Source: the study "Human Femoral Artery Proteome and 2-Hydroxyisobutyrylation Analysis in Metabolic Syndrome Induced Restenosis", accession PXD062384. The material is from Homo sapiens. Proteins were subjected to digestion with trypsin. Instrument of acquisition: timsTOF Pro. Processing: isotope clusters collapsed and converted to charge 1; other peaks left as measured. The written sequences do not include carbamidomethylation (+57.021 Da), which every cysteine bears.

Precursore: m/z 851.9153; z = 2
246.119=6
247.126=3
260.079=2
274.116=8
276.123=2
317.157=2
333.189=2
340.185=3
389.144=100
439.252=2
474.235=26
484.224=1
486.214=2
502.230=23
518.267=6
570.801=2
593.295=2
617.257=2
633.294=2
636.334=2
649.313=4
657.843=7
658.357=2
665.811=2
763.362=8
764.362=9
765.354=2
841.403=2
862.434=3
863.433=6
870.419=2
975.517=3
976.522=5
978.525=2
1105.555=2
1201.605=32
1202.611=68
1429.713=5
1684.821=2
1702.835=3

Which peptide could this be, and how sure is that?
SWDIPELVNMGQWK
Confidence: very strong
Competing matches: n/a

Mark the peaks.
a2 246.119
b2 274.116
y2 333.189
internal IPE 340.185
b3 389.144
internal PELV 439.252
a4 474.235
b4-H2O 484.224
b4 502.230
y4 518.267
y5 649.313
y11++ 657.843
y6 763.362
b7 841.403
y7 862.434
y8 975.517
y10 1201.605
y12 1429.713
precursor 1702.835

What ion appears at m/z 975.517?
Peak m/z 975.517 -> y8: the last 8 residues (LVNMGQWK), charge 1+.

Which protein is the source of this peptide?
Complement C3 (C3, P01024), residues 192 to 205.

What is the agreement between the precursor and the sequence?
That is an error of -1.4 ppm, since the calculated m/z is 851.9165.